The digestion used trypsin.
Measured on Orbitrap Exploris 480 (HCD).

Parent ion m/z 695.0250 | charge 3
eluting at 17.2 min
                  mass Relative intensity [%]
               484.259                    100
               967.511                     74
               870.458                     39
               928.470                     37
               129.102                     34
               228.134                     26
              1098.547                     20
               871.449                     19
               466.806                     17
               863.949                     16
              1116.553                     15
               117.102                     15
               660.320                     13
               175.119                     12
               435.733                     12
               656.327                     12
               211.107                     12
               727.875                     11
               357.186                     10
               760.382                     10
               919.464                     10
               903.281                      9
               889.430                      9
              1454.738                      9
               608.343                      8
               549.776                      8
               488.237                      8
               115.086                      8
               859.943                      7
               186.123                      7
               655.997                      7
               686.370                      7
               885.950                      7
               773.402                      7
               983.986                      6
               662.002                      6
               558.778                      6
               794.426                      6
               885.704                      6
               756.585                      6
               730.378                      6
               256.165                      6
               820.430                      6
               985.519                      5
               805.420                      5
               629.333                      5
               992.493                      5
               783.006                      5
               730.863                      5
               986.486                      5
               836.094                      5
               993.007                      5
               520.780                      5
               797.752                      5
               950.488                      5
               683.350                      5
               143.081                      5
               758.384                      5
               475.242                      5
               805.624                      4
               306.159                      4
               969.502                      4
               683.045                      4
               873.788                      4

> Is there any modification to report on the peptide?
No, nothing to report.

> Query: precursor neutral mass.
Neutral mass = 3 × (m/z − 1.00728) = 2082.053 Da.

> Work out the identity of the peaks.
175.119 → y_1
475.242 → y_3
660.320 → y_5
773.402 → y_6
870.458 → y_7
435.733 → y_7^2
967.511 → y_8
484.259 → y_8^2
1098.547 → y_9
549.776 → y_9^2
1454.738 → y_12
727.875 → y_12^2
820.430 → y_14^2
863.949 → y_15^2
928.470 → y_16^2
992.493 → y_17^2
662.002 → y_17^3
228.134 → b_2
629.333 → b_6
985.519 → b_9
1116.553 → b_10
558.778 → b_10^2
950.488 → y_8-NH3
919.464 → y_16-H2O^2
983.986 → y_17-NH3^2
211.107 → b_2-NH3
306.159 → b_6-H2O^2
760.382 → b_14-H2O^2
186.123 → int. GK
488.237 → int. PMKM

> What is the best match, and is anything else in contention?
VQESGKPMKMPPLNAYHR - very strong